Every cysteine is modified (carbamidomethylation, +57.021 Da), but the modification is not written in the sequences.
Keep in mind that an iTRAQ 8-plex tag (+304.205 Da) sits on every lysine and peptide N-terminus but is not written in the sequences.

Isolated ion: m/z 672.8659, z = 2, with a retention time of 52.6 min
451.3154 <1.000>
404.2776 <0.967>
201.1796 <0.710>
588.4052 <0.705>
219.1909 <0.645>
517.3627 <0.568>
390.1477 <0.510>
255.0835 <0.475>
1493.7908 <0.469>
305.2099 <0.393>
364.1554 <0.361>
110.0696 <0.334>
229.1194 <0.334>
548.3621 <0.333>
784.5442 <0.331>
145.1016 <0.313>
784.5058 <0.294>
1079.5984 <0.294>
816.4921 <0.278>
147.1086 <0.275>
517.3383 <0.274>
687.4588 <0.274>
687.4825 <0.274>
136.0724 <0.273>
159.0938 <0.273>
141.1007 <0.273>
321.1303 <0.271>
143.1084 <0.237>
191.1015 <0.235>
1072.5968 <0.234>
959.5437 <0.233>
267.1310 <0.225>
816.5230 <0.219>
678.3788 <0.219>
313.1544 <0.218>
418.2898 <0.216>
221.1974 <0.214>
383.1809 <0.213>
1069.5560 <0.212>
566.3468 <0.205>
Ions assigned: y2 (267.13); b1 (404.28); b2 (517.36); b3 (588.41); b4 (687.46); b5 (816.52); y3-H2O (364.16); tag ion (305.21)
Leading candidate: VIAVEFDTF, 0.50; or VLAVEFDTF, 0.50
Mass alone cannot separate the I and L versions.

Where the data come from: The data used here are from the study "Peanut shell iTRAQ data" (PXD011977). Sample species: Arachis hypogaea. The protein sample was treated with trypsin for digestion. Note that the instrument was TripleTOF 5600.